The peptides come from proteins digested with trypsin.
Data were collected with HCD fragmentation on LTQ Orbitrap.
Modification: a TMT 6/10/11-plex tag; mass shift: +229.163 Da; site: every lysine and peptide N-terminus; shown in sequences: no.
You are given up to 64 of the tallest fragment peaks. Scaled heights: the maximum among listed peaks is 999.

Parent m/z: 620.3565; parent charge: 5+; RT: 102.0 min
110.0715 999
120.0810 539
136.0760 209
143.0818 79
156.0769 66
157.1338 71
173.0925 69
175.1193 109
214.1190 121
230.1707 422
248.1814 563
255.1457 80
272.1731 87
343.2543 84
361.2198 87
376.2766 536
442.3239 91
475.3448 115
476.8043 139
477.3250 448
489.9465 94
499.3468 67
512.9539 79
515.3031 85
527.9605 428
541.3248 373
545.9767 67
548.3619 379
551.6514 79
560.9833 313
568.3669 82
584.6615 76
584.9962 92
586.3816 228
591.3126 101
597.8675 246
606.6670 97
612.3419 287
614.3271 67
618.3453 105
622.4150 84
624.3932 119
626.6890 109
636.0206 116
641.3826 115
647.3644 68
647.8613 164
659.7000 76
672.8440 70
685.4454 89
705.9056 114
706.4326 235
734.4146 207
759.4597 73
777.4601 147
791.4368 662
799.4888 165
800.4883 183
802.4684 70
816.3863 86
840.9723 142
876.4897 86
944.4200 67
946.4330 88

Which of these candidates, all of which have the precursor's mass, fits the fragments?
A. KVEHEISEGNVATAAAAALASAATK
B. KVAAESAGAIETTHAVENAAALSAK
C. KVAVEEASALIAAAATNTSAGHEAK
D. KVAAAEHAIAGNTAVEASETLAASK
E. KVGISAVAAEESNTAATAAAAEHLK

A fits best. b and y ions matched to peaks: 19 for A, 2 for B, 1 for C, 2 for D and 1 for E.

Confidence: secure, 99%
Explained peaks: {"110.07": "Imm-H", "143.08": "internal AA", "173.09": "internal AT", "214.12": "internal NV", "230.17": "tag ion", "361.22": "b5(3+)", "376.28": "y1", "476.80": "b4(2+)", "477.33": "y2", "489.95": "b9(3+)", "527.96": "b10(3+)", "541.32": "b5(2+)", "548.36": "y3", "560.98": "b11(3+)", "584.66": "b12(3+)", "585.00": "b12(3+) isotope", "597.87": "b6(2+)", "618.35": "b13(3+)", "641.38": "b7(2+)", "705.91": "b8(2+)", "706.43": "y5", "734.41": "b9(2+)", "759.46": "y6-H2O", "791.44": "b10(2+)", "840.97": "b11(2+)", "876.49": "b12(2+)"}